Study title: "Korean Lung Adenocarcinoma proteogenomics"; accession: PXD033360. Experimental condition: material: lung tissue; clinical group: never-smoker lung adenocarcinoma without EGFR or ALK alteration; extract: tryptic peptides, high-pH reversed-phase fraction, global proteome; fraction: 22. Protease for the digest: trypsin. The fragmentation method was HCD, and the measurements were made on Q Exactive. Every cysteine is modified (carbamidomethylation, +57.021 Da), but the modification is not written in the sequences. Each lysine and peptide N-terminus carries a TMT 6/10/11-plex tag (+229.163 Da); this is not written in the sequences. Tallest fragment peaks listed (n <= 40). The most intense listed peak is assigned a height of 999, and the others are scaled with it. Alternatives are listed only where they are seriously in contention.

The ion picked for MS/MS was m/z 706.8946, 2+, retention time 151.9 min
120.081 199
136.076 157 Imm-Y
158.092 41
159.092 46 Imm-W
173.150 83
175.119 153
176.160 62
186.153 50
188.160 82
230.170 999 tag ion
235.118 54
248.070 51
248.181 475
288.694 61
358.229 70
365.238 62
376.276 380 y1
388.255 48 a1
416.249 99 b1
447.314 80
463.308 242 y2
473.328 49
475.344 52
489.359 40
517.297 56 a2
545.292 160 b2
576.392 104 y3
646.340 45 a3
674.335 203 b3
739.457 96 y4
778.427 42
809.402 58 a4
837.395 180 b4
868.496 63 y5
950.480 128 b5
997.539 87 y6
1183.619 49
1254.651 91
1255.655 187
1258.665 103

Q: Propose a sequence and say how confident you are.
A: WEEYISK
ID confidence: confident

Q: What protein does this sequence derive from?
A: RNA helicase aquarius (AQR, O60306), residues 944 to 950.